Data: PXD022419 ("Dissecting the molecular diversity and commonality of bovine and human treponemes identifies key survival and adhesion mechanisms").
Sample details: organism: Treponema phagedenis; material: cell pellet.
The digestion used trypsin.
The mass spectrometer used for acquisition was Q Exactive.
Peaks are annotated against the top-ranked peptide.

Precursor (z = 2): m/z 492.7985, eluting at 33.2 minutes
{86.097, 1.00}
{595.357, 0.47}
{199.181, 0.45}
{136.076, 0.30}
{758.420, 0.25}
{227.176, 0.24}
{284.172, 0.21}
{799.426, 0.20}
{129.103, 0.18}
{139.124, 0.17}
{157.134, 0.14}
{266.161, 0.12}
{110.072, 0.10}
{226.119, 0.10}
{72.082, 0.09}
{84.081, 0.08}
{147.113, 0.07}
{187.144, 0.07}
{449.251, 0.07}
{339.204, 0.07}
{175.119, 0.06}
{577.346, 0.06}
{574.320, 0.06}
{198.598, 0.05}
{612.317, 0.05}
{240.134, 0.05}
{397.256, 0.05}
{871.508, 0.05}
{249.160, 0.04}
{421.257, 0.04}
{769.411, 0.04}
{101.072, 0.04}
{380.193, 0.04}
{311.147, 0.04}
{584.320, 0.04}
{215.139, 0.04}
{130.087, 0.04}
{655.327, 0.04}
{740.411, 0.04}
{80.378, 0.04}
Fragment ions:
imm(L/I)	86.097
y5	595.357
a2	199.181
imm(Y)	136.076
y6	758.420
b2	227.176
y2	284.172
y1-18	129.103
y2-18	266.161
imm(H)	110.072
imm(K-17)	84.081
y1	147.113
int(TI-28)	187.144
int(PTIH)	449.251
y5-18	577.346
y3	397.256
y7	871.508
int(TI)	215.139
y1-17	130.087
y6-18	740.411
Top candidate: ILYPTIHK
Confidence in the match: high
Could also be: none in contention
Modified residues: none
Precursor error: +2.1 ppm
Share of listed intensity explained: 73%
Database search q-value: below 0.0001
From protein: Protein HflC (hflC, A0AAE6M656)
Protein positions: 184-191
Neutral mass: 983.582 Da